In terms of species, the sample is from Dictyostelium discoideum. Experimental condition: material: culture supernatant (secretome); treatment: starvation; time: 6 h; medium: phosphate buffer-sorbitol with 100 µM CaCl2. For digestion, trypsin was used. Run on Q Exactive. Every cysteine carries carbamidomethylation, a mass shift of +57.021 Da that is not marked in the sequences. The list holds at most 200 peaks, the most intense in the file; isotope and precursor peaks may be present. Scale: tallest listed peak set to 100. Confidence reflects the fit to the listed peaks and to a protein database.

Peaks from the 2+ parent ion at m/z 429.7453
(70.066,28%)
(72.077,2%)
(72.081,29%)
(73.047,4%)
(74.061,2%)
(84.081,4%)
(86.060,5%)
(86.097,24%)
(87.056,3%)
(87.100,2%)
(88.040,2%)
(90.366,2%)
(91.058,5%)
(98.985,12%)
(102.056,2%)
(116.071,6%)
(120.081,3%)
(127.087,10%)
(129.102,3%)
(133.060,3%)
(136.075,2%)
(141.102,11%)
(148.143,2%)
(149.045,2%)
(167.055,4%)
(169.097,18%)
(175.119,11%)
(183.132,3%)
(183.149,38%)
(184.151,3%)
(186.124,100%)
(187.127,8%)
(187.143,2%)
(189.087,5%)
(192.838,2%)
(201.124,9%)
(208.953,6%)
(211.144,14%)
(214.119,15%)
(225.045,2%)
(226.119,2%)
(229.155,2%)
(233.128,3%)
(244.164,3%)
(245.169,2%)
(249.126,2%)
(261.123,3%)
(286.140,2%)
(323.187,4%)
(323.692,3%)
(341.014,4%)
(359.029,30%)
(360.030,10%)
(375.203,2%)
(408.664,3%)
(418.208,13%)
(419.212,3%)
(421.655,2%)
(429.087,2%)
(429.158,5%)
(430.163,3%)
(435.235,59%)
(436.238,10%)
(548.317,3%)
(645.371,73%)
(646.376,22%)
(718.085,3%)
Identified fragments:
m/z 70.066: immonium P
m/z 72.081: immonium V
m/z 86.097: immonium L/I
m/z 87.056: a1+
m/z 87.100: immonium L/I 13C
m/z 136.075: immonium Y
m/z 175.119: y1+
m/z 183.149: internal-PI-CO
m/z 184.151: internal-PI-CO 13C
m/z 186.124: a2+
m/z 187.127: a2+ 13C
m/z 211.144: internal-PI
m/z 214.119: b2+
m/z 233.128: internal-PY-CO
m/z 261.123: internal-PY
m/z 323.187: y5++
m/z 323.692: y5++ 13C
m/z 418.208: y3-NH3+
m/z 419.212: y3-NH3+ 13C
m/z 435.235: y3+
m/z 436.238: y3+ 13C
m/z 548.317: y4+
m/z 645.371: y5+
m/z 646.376: y5+ 13C
Sequence: NVPIPYR
Confidence: 80%
Measured neutral mass: 857.476 Da